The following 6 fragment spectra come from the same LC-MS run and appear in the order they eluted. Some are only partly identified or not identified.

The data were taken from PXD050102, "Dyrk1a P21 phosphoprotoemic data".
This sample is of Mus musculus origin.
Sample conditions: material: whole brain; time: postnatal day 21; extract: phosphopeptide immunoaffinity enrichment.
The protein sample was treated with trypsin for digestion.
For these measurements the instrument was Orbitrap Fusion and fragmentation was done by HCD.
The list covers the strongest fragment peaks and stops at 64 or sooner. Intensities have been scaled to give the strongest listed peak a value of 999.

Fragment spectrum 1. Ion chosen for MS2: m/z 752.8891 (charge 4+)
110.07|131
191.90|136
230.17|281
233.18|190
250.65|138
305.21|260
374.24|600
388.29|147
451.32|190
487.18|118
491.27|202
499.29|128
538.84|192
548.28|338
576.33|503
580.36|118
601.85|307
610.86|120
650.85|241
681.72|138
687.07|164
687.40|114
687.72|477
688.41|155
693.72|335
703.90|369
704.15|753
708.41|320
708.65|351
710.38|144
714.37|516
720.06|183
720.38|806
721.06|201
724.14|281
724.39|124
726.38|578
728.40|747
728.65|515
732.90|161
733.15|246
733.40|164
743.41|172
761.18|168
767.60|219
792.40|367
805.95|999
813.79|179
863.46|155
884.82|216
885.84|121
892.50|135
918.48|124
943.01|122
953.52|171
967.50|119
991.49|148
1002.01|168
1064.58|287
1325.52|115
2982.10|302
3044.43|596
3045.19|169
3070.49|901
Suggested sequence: [TMTpro]-S[Phospho]PT[Phospho]K[TMTpro]TDPK[TMTpro]NEEEEK[TMTpro], 45%; alternatively [TMTpro]-S[Phospho]PTK[TMTpro]T[Phospho]DPK[TMTpro]NEEEEK[TMTpro], 45%
Same sequence; the site is what is uncertain.
Fragment annotation for the first candidate: 451.32 y1, 580.36 y2, 805.95 y8++, 863.46 y9++, 650.85 b6-H3PO4++, 728.40 parent-H3PO4++++, 305.21 cleaved tag, 728.65 parent-H3PO4++++ iso1

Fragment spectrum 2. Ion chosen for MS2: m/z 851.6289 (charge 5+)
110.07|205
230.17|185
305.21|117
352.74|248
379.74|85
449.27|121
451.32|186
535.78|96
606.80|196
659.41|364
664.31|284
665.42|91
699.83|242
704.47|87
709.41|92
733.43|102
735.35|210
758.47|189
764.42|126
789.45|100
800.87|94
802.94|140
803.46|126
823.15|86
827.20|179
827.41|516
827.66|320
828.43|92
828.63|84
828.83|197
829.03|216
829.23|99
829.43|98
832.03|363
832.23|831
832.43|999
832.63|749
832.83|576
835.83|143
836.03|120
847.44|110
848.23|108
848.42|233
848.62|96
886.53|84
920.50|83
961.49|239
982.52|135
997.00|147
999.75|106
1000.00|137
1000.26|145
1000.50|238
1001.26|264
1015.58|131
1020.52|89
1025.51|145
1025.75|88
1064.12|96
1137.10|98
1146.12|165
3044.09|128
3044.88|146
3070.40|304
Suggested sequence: [TMTpro]-QNLEGDHNDAAMETEAPK[TMTpro]S[Phospho]EGK[TMTpro]EDVDK[TMTpro], 55%; alternatively [TMTpro]-QNLEGDHNDAAMET[Phospho]EAPK[TMTpro]SEGK[TMTpro]EDVDK[TMTpro], 35%
Same sequence; the site is what is uncertain.
Fragment annotation for the first candidate: 451.32 y1, 665.42 y3, 789.45 b4, 961.49 b6, 606.80 b8++, 664.31 b9++, 699.83 b10++, 735.35 b11++, 800.87 b12++, 832.03 parent-H3PO4^5, 848.23 parent-NH3^5, 110.07 H immonium, 305.21 cleaved tag, 832.23 parent-H3PO4^5 iso1, 832.43 parent-H3PO4^5 iso2, 832.63 parent-H3PO4^5 iso3, 848.42 parent-NH3^5 iso1, 848.62 parent-NH3^5 iso2

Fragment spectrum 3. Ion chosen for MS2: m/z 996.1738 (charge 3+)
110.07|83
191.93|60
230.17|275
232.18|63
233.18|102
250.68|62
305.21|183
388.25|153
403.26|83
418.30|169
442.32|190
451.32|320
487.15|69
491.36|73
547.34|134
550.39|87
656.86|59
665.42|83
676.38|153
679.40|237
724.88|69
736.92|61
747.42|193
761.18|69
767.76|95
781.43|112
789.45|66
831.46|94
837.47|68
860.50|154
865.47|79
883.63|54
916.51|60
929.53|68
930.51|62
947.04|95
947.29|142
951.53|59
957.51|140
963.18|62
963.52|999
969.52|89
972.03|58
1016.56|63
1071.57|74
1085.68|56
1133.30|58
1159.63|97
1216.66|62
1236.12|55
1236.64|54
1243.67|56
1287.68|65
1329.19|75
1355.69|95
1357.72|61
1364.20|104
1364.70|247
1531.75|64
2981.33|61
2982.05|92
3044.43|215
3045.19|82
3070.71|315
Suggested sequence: [TMTpro]-LEEALS[Phospho]TEGAEDTGNSDK[TMTpro]K[TMTpro], 65%; alternatively [TMTpro]-LEEALST[Phospho]EGAEDTGNSDK[TMTpro]K[TMTpro], 35%
Same sequence; the site is what is uncertain.
Fragment annotation for the first candidate: 451.32 y1, 883.63 y2, 442.32 y2++, 1085.68 y4, 679.40 y7++, 736.92 y8++, 865.47 y11++, 418.30 b1, 547.34 b2, 676.38 b3, 747.42 b4, 860.50 b5, 1071.57 y15-H3PO4++, 1236.12 y18-H3PO4++, 929.53 b6-H3PO4, 1287.68 b10-H3PO4, 1531.75 b12-H3PO4, 963.52 parent-H3PO4+++, 305.21 cleaved tag

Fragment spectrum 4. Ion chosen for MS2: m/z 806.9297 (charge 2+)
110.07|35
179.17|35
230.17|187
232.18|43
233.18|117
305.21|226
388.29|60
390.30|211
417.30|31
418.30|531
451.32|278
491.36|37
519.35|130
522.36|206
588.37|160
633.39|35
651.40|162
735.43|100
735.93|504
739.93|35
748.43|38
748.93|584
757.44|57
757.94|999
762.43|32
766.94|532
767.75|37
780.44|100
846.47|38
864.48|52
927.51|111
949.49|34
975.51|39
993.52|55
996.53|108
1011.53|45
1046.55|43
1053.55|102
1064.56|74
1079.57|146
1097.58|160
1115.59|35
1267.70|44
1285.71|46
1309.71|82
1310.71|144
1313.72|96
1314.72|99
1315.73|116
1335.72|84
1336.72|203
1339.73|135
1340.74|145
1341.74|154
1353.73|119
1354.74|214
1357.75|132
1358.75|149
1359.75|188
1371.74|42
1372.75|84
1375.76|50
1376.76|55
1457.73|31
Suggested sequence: [TMTpro]-ITS[Phospho]FEEAK[TMTpro], 99%
Modified residues: a TMTpro tag on the N-terminus, phosphorylation on S3 and a TMTpro tag on K8; Order not fixed by the main ion series: none
Fragment annotation: 451.32 y1, 522.36 y2, 651.40 y3, 780.44 y4, 927.51 y5, 418.30 b1, 519.35 b2, 633.39 y3-H2O, 762.43 y4-H2O, 996.53 y6-H3PO4, 1097.58 y7-H3PO4, 588.37 b3-H3PO4, 735.43 b4-H3PO4, 864.48 b5-H3PO4, 993.52 b6-H3PO4, 1064.56 b7-H3PO4, 390.30 a1, 757.94 parent-H3PO4++, 305.21 cleaved tag

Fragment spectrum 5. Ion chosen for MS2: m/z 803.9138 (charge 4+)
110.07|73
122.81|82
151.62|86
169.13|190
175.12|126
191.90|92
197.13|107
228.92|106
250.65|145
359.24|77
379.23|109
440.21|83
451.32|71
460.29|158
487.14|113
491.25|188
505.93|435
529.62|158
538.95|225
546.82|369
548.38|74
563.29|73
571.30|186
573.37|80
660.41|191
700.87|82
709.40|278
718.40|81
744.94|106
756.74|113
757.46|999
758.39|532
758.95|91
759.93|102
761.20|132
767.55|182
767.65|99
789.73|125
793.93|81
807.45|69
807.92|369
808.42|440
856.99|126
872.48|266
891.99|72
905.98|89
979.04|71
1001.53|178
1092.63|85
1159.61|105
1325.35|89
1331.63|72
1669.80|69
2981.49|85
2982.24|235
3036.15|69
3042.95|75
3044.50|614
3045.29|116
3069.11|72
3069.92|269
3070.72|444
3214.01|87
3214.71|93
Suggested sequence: [TMTpro]-LGS[Phospho]PARHSPLDVPVAGDGTEDPSLTALR, 55%; alternatively [TMTpro]-LGSPARHS[Phospho]PLDVPVAGDGTEDPSLTALR, 45%
Same sequence; the site is what is uncertain.
Fragment annotation for the first candidate: 175.12 y1, 359.24 y3, 460.29 y4, 573.37 y5, 660.41 y6, 757.46 y7, 379.23 y7++, 872.48 y8, 1001.53 y9, 1159.61 y11, 700.87 b10++, 758.39 b11++, 505.93 b11+++, 807.92 b12++, 538.95 b12+++, 571.30 b13+++, 905.98 b14++, 1092.63 b8-H3PO4, 546.82 b8-H3PO4++, 709.40 b11-H3PO4++, 807.45 b13-H3PO4++, 856.99 b14-H3PO4++, 169.13 internal-VP-CO, 197.13 internal-VP, 440.21 internal-PVAGD, 110.07 H immonium, 808.42 b12++ iso1

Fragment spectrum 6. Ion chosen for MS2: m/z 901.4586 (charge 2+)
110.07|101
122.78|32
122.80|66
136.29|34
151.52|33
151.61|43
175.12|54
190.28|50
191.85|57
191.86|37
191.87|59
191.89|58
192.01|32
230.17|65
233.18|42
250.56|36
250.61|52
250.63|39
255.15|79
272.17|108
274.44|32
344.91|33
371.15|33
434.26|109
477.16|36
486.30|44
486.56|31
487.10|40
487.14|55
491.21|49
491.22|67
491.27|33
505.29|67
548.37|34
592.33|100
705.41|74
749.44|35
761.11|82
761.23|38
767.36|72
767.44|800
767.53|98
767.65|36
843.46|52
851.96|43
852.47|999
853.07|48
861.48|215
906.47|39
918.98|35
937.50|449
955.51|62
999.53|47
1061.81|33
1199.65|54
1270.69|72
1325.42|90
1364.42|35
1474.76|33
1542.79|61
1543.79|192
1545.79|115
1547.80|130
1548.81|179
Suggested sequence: [TMTpro]-EASLYS[Phospho]PPSTLPR, 98%
Modified residues: a TMTpro tag on the N-terminus and phosphorylation on S6; Order not fixed by the main ion series: Y5-S6, P7-S9, T10-L11
Fragment annotation: 175.12 y1, 272.17 y2, 486.30 y4, 767.44 y7, 434.26 b1, 505.29 b2, 592.33 b3, 705.41 b4, 255.15 y2-NH3, 749.44 y7-H2O, 999.53 y9-H3PO4, 1199.65 y11-H3PO4, 1270.69 y12-H3PO4, 937.50 b6-H3PO4, 852.47 parent-H3PO4++